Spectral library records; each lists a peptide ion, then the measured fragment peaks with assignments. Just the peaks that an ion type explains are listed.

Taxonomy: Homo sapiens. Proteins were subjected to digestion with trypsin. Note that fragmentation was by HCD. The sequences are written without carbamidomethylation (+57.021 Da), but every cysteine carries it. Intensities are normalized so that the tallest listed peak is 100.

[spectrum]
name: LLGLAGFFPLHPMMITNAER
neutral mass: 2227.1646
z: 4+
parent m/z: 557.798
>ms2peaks
    104.053 [2] = imm M
    110.072 [32] = imm H
    120.081 [100] = imm F
    143.118 [9] = int LG-CO
    171.113 [6] = int LG
    175.119 [11] = y1
    197.129 [6] = int IT-H2O
    199.181 [23] = a2
    215.139 [4] = int IT
    227.176 [12] = b2
    242.150 [7] = int GLA
    251.150 [2] = int LH
    284.198 [11] = b3
    287.135 [3] = y2-NH3
    348.204 [18] = int PLH
    355.233 [4] = int LGLA
    375.199 [10] = y3
    472.216 [4] = y4-NH3
    489.241 [20] = y4
    495.272 [5] = int FPLH
    525.341 [4] = b6
    590.290 [22] = y5
    600.284 [7] = y10++
    644.413 [2] = a7
    672.409 [3] = b7
    703.373 [4] = y6
    705.357 [10] = y12++
    705.857 [11] = y12++ iso1
    707.339 [4] = int PLHPMM
    778.890 [9] = y13++
    834.417 [4] = y7
    965.455 [4] = y8
    1045.486 [4] = y9-NH3
    1062.507 [49] = y9
    1199.568 [3] = y10
Chance of being right: 0.99

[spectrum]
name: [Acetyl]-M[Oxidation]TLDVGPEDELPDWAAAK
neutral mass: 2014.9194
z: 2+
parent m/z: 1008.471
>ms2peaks
    190.054 [57] = b1
    218.153 [10] = y2
    273.091 [22] = b2-H2O
    291.101 [52] = b2
    330.166 [57] = int TLD
    360.223 [15] = y4
    386.175 [21] = b3-H2O
    404.181 [13] = b3
    501.203 [62] = b4-H2O
    519.210 [23] = b4
    546.303 [15] = y5
    618.278 [15] = b5
    758.387 [100] = y7
    1398.667 [81] = y13
Chance of being right: 0.99

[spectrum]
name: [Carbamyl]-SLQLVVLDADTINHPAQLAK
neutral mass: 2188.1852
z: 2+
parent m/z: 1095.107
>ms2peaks
    147.114 [5] = y1
    226.119 [34] = b2-H2O
    242.151 [26] = int LQ
    244.131 [8] = b2
    329.185 [7] = int TIN
    372.189 [89] = b3
    485.273 [100] = b4
    584.341 [80] = b5
    627.391 [43] = y6
    683.407 [26] = b6
    878.487 [10] = y8
    1092.609 [13] = y10
    1207.655 [13] = y11
    1278.687 [22] = y12
    1393.725 [43] = y13
    1506.800 [27] = y14
    1605.846 [24] = y15
Chance of being right: 0.99